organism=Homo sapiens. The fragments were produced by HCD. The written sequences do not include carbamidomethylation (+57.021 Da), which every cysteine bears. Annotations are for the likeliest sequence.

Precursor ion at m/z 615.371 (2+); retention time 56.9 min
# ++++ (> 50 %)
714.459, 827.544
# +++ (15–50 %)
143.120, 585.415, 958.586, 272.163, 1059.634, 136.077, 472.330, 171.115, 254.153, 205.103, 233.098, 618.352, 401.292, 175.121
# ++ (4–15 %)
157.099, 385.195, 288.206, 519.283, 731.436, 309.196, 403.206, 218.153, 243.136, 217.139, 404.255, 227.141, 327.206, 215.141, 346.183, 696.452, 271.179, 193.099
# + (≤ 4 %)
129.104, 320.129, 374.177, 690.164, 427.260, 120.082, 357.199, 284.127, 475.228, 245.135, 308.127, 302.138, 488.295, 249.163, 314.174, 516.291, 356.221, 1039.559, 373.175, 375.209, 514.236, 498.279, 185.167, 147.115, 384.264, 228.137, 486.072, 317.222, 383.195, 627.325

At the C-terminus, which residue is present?
It is arginine (R).

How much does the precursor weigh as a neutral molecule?
It comes to 1228.727 Da, via (m/z − 1.00728) × 2.

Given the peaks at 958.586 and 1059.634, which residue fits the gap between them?
The step is 101.048; threonine (T) has residue mass 101.048 and matches it.

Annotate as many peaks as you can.
y6 = 714.459, y7 = 827.544, a2 = 143.120, y5 = 585.415, y8 = 958.586, b3 = 272.163, y9 = 1059.634, y4 = 472.330, b2 = 171.115, b3-18 = 254.153, int TM-28 = 205.103, int TM = 233.098, y3 = 401.292, y1 = 175.121, b4-18 = 385.195, y2 = 288.206, b4 = 403.206, int IE = 243.136, int MI-28 = 217.139, int IT = 215.141, int ITM = 346.183, y6-18 = 696.452, y2-17 = 271.179, int MIE = 374.177, int IELA = 427.260, int TMIE = 475.228, int MI = 245.135, a5 = 488.295, int ELA = 314.174, b5 = 516.291, int IEL = 356.221, a4 = 375.209, b5-18 = 498.279, y3-17 = 384.264, b6-18 = 627.325

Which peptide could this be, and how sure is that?
GITMIELAILR, 99%

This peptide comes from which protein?
Dual specificity mitogen-activated protein kinase kinase 6 (MAP2K6, P52564), residues 244 to 254.